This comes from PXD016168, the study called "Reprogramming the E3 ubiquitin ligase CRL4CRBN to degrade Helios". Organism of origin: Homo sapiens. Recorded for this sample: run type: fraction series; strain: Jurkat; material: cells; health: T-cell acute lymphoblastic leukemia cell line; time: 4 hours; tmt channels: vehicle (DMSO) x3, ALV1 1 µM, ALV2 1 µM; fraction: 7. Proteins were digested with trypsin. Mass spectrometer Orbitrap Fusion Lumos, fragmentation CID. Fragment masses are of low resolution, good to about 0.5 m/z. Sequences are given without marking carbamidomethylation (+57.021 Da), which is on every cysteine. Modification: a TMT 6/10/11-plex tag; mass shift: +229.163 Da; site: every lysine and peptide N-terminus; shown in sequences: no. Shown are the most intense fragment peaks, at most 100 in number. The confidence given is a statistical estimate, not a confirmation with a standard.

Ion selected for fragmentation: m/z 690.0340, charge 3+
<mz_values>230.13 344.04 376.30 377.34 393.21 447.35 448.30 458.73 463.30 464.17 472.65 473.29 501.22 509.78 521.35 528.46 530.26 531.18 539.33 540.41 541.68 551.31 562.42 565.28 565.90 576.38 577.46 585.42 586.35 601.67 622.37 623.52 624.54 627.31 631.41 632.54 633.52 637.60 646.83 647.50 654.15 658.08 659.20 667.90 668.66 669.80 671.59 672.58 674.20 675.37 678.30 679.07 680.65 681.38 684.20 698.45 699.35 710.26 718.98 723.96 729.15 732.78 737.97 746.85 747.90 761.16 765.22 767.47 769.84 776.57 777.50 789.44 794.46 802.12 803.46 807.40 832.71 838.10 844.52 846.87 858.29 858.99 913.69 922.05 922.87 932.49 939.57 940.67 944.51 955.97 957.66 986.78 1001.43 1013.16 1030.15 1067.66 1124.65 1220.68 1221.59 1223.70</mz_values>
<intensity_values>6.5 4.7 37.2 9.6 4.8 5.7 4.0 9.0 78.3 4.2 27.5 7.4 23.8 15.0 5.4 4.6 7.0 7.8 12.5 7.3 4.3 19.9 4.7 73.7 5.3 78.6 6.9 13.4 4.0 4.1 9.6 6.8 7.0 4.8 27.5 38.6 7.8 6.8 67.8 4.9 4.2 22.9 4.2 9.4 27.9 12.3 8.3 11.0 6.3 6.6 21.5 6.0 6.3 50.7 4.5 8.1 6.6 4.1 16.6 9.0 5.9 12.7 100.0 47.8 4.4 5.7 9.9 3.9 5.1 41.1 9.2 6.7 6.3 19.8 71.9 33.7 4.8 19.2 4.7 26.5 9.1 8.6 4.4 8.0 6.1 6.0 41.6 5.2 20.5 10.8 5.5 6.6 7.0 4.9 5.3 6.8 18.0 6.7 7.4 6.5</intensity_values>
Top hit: YNNGEHGQYSLLSK [0.99]
PTMs: only the fixed ones | Monoisotopic mass: 2067.0791 Da | Mass error: +0.5 ppm | Share of listed intensity explained: 63% | Cleavages seen: 10 of 13 | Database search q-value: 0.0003 | Protein match: Zinc finger protein 639 (ZNF639, Q9UID6) | Protein positions: 351-364 | Protein's organism: Homo sapiens | Precursor neutral mass: 2067.080 Da | Order not fixed by the main ion series: N2-G4, S10-L11
Marked peaks:
* 376.30 = y1
* 377.34 = y1 isotope
* 393.21 = b1
* 463.30 = y2
* 464.17 = y2 isotope
* 472.65 = b6^2+
* 501.22 = b7^2+
* 565.28 = b8^2+
* 576.38 = y3
* 577.46 = y3 isotope
* 622.37 = y9-18^2+
* 631.41 = y9^2+
* 646.83 = b9^2+
* 678.30 = b4
* 681.38 = b10-18^2+
* 737.97 = b11-18^2+
* 746.85 = b11^2+
* 776.57 = y5
* 777.50 = y5 isotope
* 789.44 = b5-18
* 803.46 = b12^2+
* 807.40 = b5
* 838.10 = b13-18^2+
* 846.87 = b13^2+
* 939.57 = y6
* 940.67 = y6 isotope
* 944.51 = b6
* 1001.43 = b7
* 1067.66 = y7
* 1124.65 = y8